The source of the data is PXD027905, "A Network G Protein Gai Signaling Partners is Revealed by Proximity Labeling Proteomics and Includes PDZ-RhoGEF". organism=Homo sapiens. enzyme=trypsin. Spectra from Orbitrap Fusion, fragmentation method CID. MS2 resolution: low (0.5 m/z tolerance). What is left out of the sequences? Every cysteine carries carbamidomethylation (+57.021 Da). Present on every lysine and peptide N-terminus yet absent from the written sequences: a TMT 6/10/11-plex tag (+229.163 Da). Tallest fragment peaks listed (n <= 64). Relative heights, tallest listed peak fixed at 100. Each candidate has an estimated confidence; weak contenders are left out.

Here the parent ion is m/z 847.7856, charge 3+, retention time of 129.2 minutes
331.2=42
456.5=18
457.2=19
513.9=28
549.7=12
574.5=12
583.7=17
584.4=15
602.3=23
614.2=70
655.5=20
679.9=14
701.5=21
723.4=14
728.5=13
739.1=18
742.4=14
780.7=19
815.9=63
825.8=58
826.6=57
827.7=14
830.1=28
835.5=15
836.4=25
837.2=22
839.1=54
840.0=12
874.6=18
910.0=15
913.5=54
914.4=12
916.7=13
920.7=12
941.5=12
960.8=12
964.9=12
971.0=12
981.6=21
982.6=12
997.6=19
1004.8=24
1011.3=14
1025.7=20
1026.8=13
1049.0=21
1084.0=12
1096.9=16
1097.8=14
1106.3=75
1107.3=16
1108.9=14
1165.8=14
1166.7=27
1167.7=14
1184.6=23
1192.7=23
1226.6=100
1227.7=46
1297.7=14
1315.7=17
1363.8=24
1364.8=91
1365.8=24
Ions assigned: 331.2 is y3 +GVR, 602.3 is y6 +GVD, 701.5 is y7 +V, 1226.6 is y12, 614.2 is y12^2, 456.5 is b2 +LL, 655.5 is b4 +QA, 742.4 is b5 +S, 913.5 is b8 +GGG, 1315.7 is b12, 1106.3 is b21^2, 1166.7 is b11-H2O, 1297.7 is b12-H2O, 1184.6 is b11 or b23^2, 914.4 is b8+i, 1167.7 is b11-H2O+i, 1227.7 is y12+i
Peptide candidates:
1. LLQASGGGLASMPGSHFVGVDGVR [99%]
Elemental formula: C108[13C]4H182N31[15N]O33S
Mass error: -0.9 ppm
Bonds covered: 8 of 23
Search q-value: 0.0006
Species: Homo sapiens
Measured neutral mass: 2540.335 Da